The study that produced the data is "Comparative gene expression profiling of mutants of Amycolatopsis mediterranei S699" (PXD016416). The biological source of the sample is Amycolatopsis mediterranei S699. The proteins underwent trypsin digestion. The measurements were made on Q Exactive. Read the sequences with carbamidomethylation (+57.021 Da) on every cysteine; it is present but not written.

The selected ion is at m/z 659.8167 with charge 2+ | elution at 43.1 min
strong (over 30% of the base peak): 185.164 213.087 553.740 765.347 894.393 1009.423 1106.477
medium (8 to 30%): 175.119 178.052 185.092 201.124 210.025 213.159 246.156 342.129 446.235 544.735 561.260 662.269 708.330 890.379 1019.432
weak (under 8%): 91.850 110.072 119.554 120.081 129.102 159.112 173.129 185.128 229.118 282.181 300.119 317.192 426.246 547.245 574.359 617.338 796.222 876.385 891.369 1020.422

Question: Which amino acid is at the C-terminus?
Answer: Arginine, written R.

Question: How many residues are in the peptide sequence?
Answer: 12 residues long.

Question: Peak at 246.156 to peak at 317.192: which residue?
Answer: The peaks are 71.036 apart, matching alanine (A) with residue mass 71.037.

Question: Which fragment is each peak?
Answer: [(175.119, "y1"), (246.156, "y2"), (317.192, "y3"), (446.235, "y4"), (561.260, "y5"), (708.330, "y6"), (765.347, "y7"), (894.393, "y8"), (1009.423, "y9"), (1106.477, "y10"), (553.740, "y10^2"), (213.159, "b2"), (876.385, "y8-H2O"), (544.735, "y10-H2O^2"), (185.164, "a2"), (185.092, "internal PD-CO"), (213.087, "internal PD"), (342.129, "internal PDE"), (120.081, "imm F")]

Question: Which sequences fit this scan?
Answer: VLPDEGFDEAAR
Chance of being right: 0.99